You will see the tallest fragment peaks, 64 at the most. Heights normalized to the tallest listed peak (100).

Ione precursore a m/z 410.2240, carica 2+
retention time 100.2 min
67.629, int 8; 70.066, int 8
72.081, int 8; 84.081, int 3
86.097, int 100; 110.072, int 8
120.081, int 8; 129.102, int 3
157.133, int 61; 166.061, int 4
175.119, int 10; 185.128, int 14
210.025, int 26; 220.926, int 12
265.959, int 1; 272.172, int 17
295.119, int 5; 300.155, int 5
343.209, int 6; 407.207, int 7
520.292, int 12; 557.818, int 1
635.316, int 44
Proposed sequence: ALDLMTR (95%)
Modifications: none | Formula: C34H62N10O11S | Monoisotopic mass: 818.4320 Da | Error: +1.7 ppm | Backbone bonds with an ion: 4 of 6 | From protein: Soluble lytic transglycosylase (PP_2130, Q88L07) | Location: 308-314 | Protein's organism: Pseudomonas putida | Order taken from the database: A1-L2, M5-T6
Fragment ions:
67.629, int 8 (?); 70.066, int 8 (?)
72.081, int 8 (?); 84.081, int 3 (?)
86.097, int 100 (immonium L/I); 110.072, int 8 (?)
120.081, int 8 (?); 129.102, int 3 (?)
157.133, int 61 (a2); 166.061, int 4 (?)
175.119, int 10 (y1); 185.128, int 14 (b2)
210.025, int 26 (?); 220.926, int 12 (?)
265.959, int 1 (?); 272.172, int 17 (?)
295.119, int 5 (?); 300.155, int 5 (b3)
343.209, int 6 (?); 407.207, int 7 (y3)
520.292, int 12 (y4); 557.818, int 1 (?)
635.316, int 44 (y5)

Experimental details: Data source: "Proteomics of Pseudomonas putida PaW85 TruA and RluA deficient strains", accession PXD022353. The sample was obtained from Pseudomonas putida KT2440. Conditions of this sample: strain: PaW85 (KT2440 isogenic); material: whole cells; genotype: truA deletion; medium: M9 glucose + casamino acids; time: mid-log phase. The proteins had been digested by trypsin. Acquired on LTQ Orbitrap XL.